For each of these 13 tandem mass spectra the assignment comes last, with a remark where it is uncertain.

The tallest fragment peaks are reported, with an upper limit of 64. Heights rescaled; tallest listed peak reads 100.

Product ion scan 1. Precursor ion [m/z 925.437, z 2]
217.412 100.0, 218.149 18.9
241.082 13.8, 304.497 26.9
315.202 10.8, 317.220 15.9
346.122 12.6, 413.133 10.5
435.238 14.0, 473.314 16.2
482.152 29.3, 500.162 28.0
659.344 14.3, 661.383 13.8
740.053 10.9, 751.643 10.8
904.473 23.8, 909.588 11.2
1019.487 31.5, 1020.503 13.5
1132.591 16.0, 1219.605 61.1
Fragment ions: 218.15 = y2 +AK, 317.22 = y3 +V, 473.31 = y5 +GV, 661.38 = y7 +ST, 904.47 = y10 +GAD, 1019.49 = y11 +D, 1132.59 = y12 +L, 1219.61 = y13 +S, 241.08 = b2-18, 413.13 = b4-18, 500.16 = b5-18, 346.12 = a3
Potential peptides: {"EEDGSLSLDGADSTGVVAK": "90%"}
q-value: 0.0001

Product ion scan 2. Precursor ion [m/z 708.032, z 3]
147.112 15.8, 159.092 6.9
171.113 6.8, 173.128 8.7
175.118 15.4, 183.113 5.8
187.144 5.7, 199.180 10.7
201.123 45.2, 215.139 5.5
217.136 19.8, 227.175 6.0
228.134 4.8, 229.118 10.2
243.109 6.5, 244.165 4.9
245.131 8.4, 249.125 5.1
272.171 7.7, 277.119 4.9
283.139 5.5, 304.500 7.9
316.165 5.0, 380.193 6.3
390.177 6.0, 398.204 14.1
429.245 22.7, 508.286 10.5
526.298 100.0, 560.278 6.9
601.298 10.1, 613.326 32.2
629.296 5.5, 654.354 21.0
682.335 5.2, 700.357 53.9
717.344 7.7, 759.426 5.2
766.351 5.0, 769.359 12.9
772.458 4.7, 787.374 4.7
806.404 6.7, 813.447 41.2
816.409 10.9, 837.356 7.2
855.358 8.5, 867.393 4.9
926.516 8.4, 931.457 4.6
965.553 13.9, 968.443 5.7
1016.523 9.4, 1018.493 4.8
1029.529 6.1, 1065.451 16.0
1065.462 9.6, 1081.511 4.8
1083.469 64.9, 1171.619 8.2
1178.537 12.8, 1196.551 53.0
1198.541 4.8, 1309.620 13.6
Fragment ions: 147.11 = y1 +K, 429.25 = y4 +PGQ, 526.30 = y5 +P, 613.33 = y6 +S, 700.36 = y7 +S, 813.45 = y8 +L, 229.12 = b2 +DL, 629.30 = b6, 766.35 = b7 +H, 867.39 = b8 +T, 1083.47 = b10 +SE, 1196.55 = b11 +L, 1309.62 = b12 +I, 1065.46 = b10-18, 1178.54 = b11-18, 201.12 = a2, 171.11 = LG internal, 199.18 = LI-28 internal, 227.18 = LI internal, 243.11 = QN internal, 283.14 = PGQ internal, 380.19 = PPGQ internal
Potential peptides: {"DLGTQNHTSELILSSPPGQK": "99%"}
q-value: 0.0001

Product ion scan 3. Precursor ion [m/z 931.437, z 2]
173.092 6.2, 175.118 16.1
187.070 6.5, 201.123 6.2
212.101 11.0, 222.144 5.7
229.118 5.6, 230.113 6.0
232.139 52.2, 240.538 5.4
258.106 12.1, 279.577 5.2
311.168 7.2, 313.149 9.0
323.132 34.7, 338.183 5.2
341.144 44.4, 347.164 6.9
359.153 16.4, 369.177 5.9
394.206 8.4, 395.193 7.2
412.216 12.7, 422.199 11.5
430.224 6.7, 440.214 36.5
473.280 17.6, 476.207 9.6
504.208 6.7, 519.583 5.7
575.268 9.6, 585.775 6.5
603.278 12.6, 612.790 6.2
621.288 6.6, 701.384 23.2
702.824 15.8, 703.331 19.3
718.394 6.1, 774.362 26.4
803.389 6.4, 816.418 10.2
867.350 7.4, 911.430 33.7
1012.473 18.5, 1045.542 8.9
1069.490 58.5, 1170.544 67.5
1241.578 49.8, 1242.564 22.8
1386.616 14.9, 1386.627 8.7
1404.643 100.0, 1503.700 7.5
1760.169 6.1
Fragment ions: 175.12 = y1 +R, 232.14 = y2 +G, 347.16 = y3 +D, 476.21 = y4 +E, 575.27 = y5 +V, 703.33 = y6 +Q, 774.36 = y7 +A, 911.43 = y8 +H, 1012.47 = y9 +T, 1069.49 = y10 +G, 1170.54 = y11 +T, 585.78 = y11^2+, 1241.58 = y12 +A, 1404.64 = y13 +Y, 702.82 = y13^2+, 1503.70 = y14 +V, 187.07 = b2 +EG, 258.11 = b3 +A, 359.15 = b4 +T, 621.29 = b6 +VY, 1386.63 = y13-18, 341.14 = b4-18, 440.21 = b5-18, 603.28 = b6-18, 230.11 = a3, 173.09 = AT internal, 201.12 = TV internal, 229.12 = VE internal
Potential peptides: {"EGATVYATGTHAQVEDGR": "99%"}
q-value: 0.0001

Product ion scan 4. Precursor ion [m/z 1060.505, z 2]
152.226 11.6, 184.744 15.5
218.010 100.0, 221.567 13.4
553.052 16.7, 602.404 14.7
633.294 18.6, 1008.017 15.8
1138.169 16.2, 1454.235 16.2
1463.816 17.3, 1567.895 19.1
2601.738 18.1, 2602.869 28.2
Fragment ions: 633.29 = y5
Potential peptides: {"RTGSSQQLNC[+71.0371]PFPNC[+71.0371]TPK": "60%"}

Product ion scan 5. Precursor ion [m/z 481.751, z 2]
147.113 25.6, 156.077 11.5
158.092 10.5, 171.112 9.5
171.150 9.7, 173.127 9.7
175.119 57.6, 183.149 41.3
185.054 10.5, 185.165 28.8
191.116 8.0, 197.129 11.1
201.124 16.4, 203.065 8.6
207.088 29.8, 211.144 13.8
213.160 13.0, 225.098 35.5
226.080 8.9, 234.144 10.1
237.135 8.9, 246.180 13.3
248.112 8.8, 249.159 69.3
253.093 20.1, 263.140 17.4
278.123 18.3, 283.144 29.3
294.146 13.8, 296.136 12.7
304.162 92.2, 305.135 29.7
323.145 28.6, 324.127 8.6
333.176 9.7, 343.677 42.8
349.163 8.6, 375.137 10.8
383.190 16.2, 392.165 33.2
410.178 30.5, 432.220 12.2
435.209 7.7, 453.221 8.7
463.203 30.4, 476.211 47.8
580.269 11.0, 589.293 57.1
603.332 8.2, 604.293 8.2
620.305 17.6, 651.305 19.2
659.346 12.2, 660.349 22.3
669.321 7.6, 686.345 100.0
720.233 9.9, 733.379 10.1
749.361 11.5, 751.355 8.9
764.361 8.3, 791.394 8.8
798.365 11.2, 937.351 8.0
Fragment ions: 175.12 = y1 +R, 304.16 = y2 +E, 476.21 = y4 +GD, 589.29 = y5 +L, 686.35 = y6 +P, 343.68 = y6^2+, 659.35 = b6, 158.09 = y1-17, 669.32 = y6-17, 249.16 = a2, 383.19 = PLGD internal
Potential peptides: {"YLPLGDER": "99%"}
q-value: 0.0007

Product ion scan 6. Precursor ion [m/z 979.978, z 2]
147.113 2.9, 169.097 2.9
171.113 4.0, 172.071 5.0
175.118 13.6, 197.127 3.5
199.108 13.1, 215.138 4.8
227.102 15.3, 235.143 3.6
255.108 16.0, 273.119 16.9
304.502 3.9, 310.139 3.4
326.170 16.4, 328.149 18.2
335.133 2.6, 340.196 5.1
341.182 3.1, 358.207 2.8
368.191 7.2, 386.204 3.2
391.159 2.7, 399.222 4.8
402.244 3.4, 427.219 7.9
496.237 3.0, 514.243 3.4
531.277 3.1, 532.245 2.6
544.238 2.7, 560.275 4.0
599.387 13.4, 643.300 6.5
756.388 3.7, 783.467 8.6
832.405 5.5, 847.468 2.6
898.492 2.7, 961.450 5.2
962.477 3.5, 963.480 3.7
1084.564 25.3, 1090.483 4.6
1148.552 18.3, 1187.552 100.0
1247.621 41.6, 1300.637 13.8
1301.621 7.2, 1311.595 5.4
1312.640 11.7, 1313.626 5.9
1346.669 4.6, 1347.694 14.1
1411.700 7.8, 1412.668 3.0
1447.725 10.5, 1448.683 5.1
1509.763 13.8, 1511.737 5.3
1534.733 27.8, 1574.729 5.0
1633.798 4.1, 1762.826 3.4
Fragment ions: 175.12 = y1 +R, 599.39 = y5, 847.47 = y7 +M(+15.99)T, 1148.55 = y10 +GED, 172.07 = b2 +GN, 273.12 = b3 +T, 386.20 = b4 +L, 783.47 = y7-64, 898.49 = y8-64, 1084.56 = y10-64, 1247.62 = y11-64, 1509.76 = y13-64, 255.11 = b3-18, 368.19 = b4-18, 358.21 = a4
Potential peptides: {"GNTLYVYGEDM(+15.99)TPTLLR": "85%"}
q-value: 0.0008

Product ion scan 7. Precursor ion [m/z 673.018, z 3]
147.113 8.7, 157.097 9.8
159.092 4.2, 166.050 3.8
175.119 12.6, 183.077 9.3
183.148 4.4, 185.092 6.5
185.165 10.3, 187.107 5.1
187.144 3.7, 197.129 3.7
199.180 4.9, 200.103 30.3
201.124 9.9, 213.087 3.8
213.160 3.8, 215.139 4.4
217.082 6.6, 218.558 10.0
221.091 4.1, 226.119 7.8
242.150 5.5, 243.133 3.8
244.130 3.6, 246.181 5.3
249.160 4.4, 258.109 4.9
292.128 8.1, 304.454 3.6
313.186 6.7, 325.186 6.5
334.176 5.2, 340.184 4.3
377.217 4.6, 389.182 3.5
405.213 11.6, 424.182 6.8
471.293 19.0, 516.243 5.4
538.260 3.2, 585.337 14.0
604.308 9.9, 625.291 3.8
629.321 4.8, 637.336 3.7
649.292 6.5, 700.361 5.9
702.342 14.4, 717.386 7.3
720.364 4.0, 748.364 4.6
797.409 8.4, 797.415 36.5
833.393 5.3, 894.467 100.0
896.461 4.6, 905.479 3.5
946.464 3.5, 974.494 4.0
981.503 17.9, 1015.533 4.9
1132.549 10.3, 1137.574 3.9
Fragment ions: 147.11 = y1 +K, 246.18 = y2 +V, 471.29 = y4 +PQ, 585.34 = y5 +N, 700.36 = y6 +D, 797.42 = y7 +P, 894.47 = y8 +P, 981.50 = y9 +S, 200.10 = b2 +AQ, 313.19 = b3 +I, 604.31 = b6 +AGY, 717.39 = b7 +L, 183.08 = b2-17, 157.10 = GV internal, 185.09 = SP internal, 187.11 = VS internal, 213.09 = PD internal, 221.09 = GY internal, 226.12 = PQ internal, 242.15 = QI internal, 244.13 = GVS internal, 292.13 = AGY internal, 325.19 = PQV internal, 334.18 = GYL internal, 405.21 = IAGY internal, 424.18 = PPDN internal, 649.29 = PPDNPQ internal
Potential peptides: {"AQIAGYLYGVSPPDNPQVK": "99%"}
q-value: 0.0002

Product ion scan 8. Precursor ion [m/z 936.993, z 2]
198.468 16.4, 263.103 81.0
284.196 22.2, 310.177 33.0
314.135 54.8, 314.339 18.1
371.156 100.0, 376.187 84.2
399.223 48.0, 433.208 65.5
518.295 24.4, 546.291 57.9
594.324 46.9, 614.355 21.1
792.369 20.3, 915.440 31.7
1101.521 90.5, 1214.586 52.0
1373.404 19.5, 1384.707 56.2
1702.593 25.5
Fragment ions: 310.18 = y2 +YK, 594.32 = y5 +GQV, 1101.52 = y10, 1384.71 = y13 +GII, 263.10 = b2 +FD, 376.19 = b3 +I, 546.29 = b5 +IG, 518.30 = a5, 284.20 = IIG internal, 399.22 = DIIG internal
Potential peptides: {"FDIIGIIGEGTYGQVYK": "99%"}
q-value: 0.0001

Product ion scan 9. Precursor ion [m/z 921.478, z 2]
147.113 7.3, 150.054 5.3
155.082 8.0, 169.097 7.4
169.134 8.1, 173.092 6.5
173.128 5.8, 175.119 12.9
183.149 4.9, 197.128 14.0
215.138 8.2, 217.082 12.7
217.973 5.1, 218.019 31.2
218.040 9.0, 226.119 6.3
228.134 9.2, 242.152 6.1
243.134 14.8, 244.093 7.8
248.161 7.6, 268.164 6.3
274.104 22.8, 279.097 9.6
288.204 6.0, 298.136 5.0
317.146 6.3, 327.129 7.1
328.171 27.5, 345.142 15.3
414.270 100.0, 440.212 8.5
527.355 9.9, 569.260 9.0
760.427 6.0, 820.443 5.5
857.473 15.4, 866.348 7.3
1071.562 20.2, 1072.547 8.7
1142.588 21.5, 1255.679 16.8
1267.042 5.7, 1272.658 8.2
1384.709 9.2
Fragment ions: 147.11 = y1 +K, 414.27 = y4 +PGL, 527.36 = y5 +L, 857.47 = y8 +SNE, 1071.56 = y10 +DV, 1142.59 = y11 +A, 1255.68 = y12 +L, 1384.71 = y13 +E, 217.08 = b2 +SE, 274.10 = b3 +G, 345.14 = b4 +A, 327.13 = b4-18, 440.21 = b5-18, 569.26 = b6-18, 317.15 = a4, 155.08 = PG internal, 215.14 = LE-28 internal, 242.15 = GAL internal, 243.13 = LE internal, 244.09 = NE internal, 268.16 = LPG internal
Potential peptides: {"SEGALELADVSNELPGLK": "99%"}
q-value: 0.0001

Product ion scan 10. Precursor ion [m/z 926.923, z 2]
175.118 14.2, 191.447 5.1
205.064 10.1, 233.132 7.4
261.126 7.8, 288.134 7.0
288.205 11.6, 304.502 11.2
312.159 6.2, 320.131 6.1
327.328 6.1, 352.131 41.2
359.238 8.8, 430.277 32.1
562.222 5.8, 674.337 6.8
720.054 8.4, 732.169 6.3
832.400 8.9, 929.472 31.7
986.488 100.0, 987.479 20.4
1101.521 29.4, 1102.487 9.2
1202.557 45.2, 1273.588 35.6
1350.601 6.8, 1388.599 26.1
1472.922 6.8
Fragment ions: 175.12 = y1 +R, 288.21 = y2 +L, 359.24 = y3 +A, 430.28 = y4 +A, 674.34 = y6 +ED, 832.40 = y8 +GT, 929.47 = y9 +P, 986.49 = y10 +G, 1101.52 = y11 +D, 1202.56 = y12 +T, 1273.59 = y13 +A, 352.13 = b3 +FGM(+15.99), 288.13 = b3-64, 562.22 = b5-18, 205.06 = GM(+15.99) internal, 233.13 = M(+15.99)L-28 internal, 261.13 = M(+15.99)L internal
Potential peptides: {"FGM(+15.99)LDATDGPGTEDAALR": "99%"}
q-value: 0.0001

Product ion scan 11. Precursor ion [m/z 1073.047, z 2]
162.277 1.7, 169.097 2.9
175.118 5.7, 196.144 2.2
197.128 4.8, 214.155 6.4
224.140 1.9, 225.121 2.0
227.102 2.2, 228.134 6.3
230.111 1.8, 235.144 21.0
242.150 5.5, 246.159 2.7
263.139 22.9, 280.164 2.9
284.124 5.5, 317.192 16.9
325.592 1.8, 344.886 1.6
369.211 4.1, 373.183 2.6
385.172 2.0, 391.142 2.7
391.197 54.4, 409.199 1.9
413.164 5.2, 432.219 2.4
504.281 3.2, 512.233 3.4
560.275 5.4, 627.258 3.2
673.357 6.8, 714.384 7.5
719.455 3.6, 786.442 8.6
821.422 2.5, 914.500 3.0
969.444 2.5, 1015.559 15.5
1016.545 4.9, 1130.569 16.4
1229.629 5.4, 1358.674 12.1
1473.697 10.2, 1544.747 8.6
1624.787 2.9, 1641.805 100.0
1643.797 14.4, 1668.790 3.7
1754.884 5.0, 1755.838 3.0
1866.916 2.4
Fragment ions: 175.12 = y1 +R, 246.16 = y2 +A, 317.19 = y3 +A, 432.22 = y4 +D, 560.28 = y5 +Q, 673.36 = y6 +L, 786.44 = y7 +L, 914.50 = y8 +Q, 1015.56 = y9 +T, 1130.57 = y10 +D, 1229.63 = y11 +V, 1358.67 = y12 +E, 1473.70 = y13 +D, 1544.75 = y14 +A, 1641.81 = y15 +P, 1754.88 = y16 +L, 263.14 = b2 +YV, 391.20 = b3 +Q, 504.28 = b4 +L, 1624.79 = y15-17, 373.18 = b3-18, 235.14 = a2, 169.10 = PA internal, 214.16 = QL-28 internal, 228.13 = VQ internal, 230.11 = TQ internal, 242.15 = QL internal, 284.12 = PAD internal, 413.16 = PADE internal, 512.23 = PADEV internal, 627.26 = PADEVD internal
Potential peptides: {"YVQLPADEVDTQLLQDAAR": "99%"}
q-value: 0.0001

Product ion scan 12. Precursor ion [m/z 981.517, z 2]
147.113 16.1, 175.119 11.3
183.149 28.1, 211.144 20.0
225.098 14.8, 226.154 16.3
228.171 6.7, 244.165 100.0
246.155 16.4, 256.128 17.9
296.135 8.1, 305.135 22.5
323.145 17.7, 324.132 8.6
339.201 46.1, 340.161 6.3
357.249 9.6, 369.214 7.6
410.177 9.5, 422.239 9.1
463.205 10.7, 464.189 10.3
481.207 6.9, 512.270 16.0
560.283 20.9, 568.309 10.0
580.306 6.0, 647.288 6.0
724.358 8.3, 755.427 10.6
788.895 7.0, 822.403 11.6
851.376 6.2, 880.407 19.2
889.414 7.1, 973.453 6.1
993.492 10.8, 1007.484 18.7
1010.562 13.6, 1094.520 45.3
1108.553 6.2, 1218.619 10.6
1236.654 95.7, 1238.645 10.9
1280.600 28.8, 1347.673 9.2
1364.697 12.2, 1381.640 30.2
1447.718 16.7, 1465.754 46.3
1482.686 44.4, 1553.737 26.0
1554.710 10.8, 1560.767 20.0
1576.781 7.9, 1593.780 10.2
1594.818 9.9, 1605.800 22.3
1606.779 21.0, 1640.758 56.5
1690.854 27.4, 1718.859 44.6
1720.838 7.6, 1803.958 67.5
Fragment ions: 147.11 = y1 +K, 244.17 = y2 +P, 357.25 = y3 +L, 1010.56 = y9, 1236.65 = y11 +PE, 1465.75 = y13 +TQ, 1803.96 = y16 +PIQ, 256.13 = b3 +SAP, 369.21 = b4 +I, 1605.80 = b15, 1718.86 = b16 +L, 226.15 = y2-18, 1576.78 = y14-17, 788.90 = y14-17^2+, 580.31 = b6-18, 339.20 = PIQ internal, 568.31 = PIQTQ internal
Potential peptides: {"SAPIQTQPEARPEAELPK": "99%"}
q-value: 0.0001

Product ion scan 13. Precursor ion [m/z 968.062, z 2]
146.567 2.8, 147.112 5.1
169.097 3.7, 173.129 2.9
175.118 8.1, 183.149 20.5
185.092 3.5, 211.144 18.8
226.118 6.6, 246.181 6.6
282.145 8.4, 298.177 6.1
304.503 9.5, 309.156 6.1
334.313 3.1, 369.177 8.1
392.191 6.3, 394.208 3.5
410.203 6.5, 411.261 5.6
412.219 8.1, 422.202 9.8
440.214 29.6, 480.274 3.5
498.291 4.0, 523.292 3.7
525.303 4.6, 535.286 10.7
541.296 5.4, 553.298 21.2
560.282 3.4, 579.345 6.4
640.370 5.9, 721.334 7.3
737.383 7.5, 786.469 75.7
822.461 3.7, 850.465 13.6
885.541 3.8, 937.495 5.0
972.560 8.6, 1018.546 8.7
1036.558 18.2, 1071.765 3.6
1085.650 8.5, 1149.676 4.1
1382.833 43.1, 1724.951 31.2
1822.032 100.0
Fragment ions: 147.11 = y1 +K, 246.18 = y2 +V, 786.47 = y8, 885.54 = y9 +V, 972.56 = y10 +S, 1085.65 = y11 +L, 1382.83 = y14 +PTV, 1724.95 = y18, 1822.03 = y19 +P, 211.14 = b2 +IP, 553.30 = b6, 850.47 = b9 +PTV, 535.29 = b6-18, 183.15 = a2, 525.30 = a6, 169.10 = AP internal, 185.09 = PS internal, 226.12 = PAG internal, 282.15 = PPS internal, 298.18 = PTV internal, 369.18 = PPSS internal, 411.26 = PTVL internal, 440.21 = PPSSA internal, 498.29 = PTVLS internal, 541.30 = PAGTTI internal
Potential peptides: {"IPPSSAPTVLSVPAGTTIVK": "90%"}
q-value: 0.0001

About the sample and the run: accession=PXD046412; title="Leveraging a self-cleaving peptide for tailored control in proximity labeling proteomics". The sample material stems from Homo sapiens. The study tests a T2A self-cleaving peptide and a non-cleavable mutant as matched controls for TurboID proximity labeling, so that the protein of interest is present in both experimental and control setups. It is applied to find interactors of the glucocorticoid receptor and the SARS-CoV-2 nucleocapsid and NSP7 proteins in doxycycline-inducible human cells. Protease used: trypsin. The measurements were made on Q Exactive HF. Fragment m/z values are singly charged equivalents where a charge could be assigned, and as recorded otherwise.